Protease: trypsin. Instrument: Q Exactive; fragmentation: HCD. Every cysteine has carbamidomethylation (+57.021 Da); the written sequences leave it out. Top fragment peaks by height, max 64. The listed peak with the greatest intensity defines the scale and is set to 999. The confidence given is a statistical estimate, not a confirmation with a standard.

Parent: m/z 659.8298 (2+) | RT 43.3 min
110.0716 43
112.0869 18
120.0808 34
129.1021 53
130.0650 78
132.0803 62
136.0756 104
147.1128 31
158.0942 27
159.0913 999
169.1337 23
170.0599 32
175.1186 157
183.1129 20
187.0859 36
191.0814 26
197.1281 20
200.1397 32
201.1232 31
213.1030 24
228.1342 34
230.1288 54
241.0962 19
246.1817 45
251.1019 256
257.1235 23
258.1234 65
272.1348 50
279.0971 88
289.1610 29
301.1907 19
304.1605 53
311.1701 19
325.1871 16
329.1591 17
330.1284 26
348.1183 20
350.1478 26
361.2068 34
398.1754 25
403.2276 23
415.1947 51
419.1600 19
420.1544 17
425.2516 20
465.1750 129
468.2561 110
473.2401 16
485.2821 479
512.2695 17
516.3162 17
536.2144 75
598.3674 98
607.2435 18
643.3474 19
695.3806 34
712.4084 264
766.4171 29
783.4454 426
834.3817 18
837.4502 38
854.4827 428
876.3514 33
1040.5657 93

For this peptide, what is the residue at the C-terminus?
Arginine, R.

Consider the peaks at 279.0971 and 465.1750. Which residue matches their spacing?
The spacing comes out at 186.0779. That corresponds to tryptophan (W), residue mass 186.0793.

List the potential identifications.
DYWAANLPVNR
Reliability: 99%

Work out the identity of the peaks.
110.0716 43 ?
112.0869 18 Imm-R-NH3
120.0808 34 ?
129.1021 53 ?
130.0650 78 ?
132.0803 62 ?
136.0756 104 Imm-Y
147.1128 31 ?
158.0942 27 y1-NH3+
159.0913 999 Imm-W
169.1337 23 int PV-CO
170.0599 32 ?
175.1186 157 y1+
183.1129 20 ?
187.0859 36 ?
191.0814 26 ?
197.1281 20 int PV
200.1397 32 int NL-CO
201.1232 31 ?
213.1030 24 ?
228.1342 34 int NL
230.1288 54 int WA-CO
241.0962 19 ?
246.1817 45 ?
251.1019 256 a2+
257.1235 23 int AAN
258.1234 65 int WA
272.1348 50 y2-NH3+
279.0971 88 b2+
289.1610 29 y2+
301.1907 19 ?
304.1605 53 ?
311.1701 19 int PVN
325.1871 16 int NLP
329.1591 17 int WAA
330.1284 26 ?
348.1183 20 ?
350.1478 26 int YW
361.2068 34 ?
398.1754 25 ?
403.2276 23 ?
415.1947 51 ?
419.1600 19 ?
420.1544 17 ?
425.2516 20 ?
465.1750 129 b3+
468.2561 110 y4-NH3+
473.2401 16 ?
485.2821 479 y4+
512.2695 17 y9-NH3++
516.3162 17 ?
536.2144 75 b4+
598.3674 98 y5+
607.2435 18 ?
643.3474 19 ?
695.3806 34 y6-NH3+
712.4084 264 y6+
766.4171 29 y7-NH3+
783.4454 426 y7+
834.3817 18 b7+
837.4502 38 y8-NH3+
854.4827 428 y8+
876.3514 33 ?
1040.5657 93 y9+

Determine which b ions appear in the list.
b2, b3, b4 and b7.

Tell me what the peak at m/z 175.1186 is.
You are looking at y1+ at m/z 175.1186, which corresponds to the last residue (R), charge 1+.

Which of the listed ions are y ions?
y1, y2, y4, y5, y6, y7, y8 and y9.

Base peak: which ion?
m/z 159.0913 represents Imm-W, namely the immonium ion of tryptophan.